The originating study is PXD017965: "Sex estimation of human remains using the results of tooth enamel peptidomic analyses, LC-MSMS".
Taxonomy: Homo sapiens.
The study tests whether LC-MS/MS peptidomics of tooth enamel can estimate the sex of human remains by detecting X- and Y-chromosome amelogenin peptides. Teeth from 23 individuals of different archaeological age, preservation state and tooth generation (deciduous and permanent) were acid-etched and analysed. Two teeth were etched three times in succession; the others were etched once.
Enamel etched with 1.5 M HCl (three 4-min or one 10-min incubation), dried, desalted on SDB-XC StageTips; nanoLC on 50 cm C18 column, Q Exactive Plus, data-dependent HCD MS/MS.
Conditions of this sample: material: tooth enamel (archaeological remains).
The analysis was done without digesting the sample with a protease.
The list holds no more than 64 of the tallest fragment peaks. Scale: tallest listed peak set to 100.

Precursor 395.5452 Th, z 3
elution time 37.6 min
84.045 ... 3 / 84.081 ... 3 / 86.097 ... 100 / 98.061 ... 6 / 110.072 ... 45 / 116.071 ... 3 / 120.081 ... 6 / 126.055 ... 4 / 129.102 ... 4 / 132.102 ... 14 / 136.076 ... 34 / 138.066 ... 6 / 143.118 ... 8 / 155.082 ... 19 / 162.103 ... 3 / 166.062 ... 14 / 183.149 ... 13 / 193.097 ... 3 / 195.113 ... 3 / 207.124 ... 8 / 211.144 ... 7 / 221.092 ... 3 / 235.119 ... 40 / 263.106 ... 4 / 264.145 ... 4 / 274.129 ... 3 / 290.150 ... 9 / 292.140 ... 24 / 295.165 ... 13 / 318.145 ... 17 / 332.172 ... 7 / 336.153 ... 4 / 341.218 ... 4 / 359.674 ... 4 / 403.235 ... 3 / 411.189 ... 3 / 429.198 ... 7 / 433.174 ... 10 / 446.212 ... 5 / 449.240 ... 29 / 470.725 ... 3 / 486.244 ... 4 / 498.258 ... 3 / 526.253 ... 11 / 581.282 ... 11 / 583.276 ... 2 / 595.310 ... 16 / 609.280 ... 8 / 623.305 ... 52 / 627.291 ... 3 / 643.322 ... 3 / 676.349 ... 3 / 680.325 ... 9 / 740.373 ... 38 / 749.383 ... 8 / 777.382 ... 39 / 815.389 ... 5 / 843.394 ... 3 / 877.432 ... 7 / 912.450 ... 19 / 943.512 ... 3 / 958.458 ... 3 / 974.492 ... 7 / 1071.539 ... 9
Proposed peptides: {"LPPHPGHPGYI": "confident, 99%"}
Formula: C57H81N15O13
Intensity explained: 69%
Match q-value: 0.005
Observed mass: 1183.614 Da
Residues the ladder does not order: G6-H7, P8-G9
Annotated peaks: 86.097 (immonium L/I), 110.072 (immonium H), 132.102 (y1), 136.076 (immonium Y), 155.082 (internal-PG), 183.149 (a2), 193.097 (internal-GY-CO), 195.113 (internal-PP), 207.124 (internal-PH-CO), 211.144 (b2), 221.092 (internal-GY), 235.119 (internal-PH), 292.140 (internal-HPG), 295.165 (y2), 318.145 (internal-PGY), 332.172 (internal-PPH), 429.198 (internal-HPGH), 446.212 (internal-PGHPG), 449.240 (y4), 486.244 (internal-PPHPG), 526.253 (internal-PHPGH), 609.280 (internal-PGHPGY), 623.305 (internal-PPHPGH), 643.322 (y6), 740.373 (y7), 877.432 (y8), 974.492 (y9), 1071.539 (y10)